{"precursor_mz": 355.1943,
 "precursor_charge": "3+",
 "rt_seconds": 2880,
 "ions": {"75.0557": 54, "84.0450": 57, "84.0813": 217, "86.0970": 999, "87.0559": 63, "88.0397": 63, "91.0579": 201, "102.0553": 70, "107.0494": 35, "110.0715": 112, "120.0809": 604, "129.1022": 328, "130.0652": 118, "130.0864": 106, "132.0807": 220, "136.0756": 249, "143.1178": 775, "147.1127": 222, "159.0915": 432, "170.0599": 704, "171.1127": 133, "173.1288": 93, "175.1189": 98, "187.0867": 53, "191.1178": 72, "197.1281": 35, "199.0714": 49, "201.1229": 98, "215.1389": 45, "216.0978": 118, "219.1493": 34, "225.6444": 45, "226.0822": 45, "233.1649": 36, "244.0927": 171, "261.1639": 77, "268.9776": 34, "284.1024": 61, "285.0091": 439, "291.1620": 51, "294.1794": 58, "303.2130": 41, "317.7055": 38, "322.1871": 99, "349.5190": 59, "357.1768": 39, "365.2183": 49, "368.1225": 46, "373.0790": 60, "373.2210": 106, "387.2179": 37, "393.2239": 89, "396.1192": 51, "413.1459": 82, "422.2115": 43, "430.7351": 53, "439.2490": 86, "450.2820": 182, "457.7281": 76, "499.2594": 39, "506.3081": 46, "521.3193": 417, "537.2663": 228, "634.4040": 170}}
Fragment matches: 147.11 is y(1), 303.21 is y(2), 450.28 is y(3), 225.64 is y(3)++, 521.32 is y(4), 261.16 is y(4)++, 634.40 is y(5), 317.71 is y(5)++, 439.25 is y(7)++, 129.10 is y(1)-H2O, 130.09 is y(1)-NH3, 373.22 is y(6)-H2O++, 430.74 is y(7)-NH3++, 284.10 is b(2)-NH3, 413.15 is b(3)-NH3, 349.52 is p-NH3+++, 357.18 is internal NEL, 84.05 is immonium E-H2O, 84.08 is immonium K-NH3, 86.10 is immonium L/I, 87.06 is immonium N, 102.06 is immonium E, 120.08 is immonium F, 159.09 is immonium W
Hits:
* WNELAFRK	99%
Calculated monoisotopic mass: 1062.5611 Da | Error: +0.0 ppm | Share of listed intensity explained: 47% | Bonds covered: 6 of 7 | Measured neutral mass: 1062.561 Da

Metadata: The protein sample was treated with trypsin for digestion.